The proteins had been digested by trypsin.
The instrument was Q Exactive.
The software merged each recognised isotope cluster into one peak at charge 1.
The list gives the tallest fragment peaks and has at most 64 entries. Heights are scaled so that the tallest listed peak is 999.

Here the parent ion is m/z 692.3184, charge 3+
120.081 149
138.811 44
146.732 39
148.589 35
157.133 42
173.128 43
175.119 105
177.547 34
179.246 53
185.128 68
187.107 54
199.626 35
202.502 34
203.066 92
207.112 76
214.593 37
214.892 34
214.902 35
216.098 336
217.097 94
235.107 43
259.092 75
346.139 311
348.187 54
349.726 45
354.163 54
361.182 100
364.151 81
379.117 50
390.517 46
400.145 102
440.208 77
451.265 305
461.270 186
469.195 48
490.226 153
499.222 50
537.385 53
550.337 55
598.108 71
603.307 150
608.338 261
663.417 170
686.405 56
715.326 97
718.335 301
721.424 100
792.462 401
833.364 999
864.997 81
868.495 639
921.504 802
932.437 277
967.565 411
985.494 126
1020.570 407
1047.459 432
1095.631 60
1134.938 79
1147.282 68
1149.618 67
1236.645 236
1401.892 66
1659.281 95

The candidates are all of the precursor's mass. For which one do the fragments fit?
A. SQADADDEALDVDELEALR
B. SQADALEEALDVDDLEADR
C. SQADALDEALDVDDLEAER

Chosen: B (SQADALEEALDVDDLEADR). The b and y ions that match come to 2 for A, 10 for B and 2 for C.

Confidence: confident, 99%
Identified fragments: 833.364: y7 | 1047.459: y9 | 216.098: b2 | 718.335: y6 | 932.437: y8 | 490.226: y4 | 603.307: y5 | 175.119: y1 | 361.182: y3 | 715.326: b7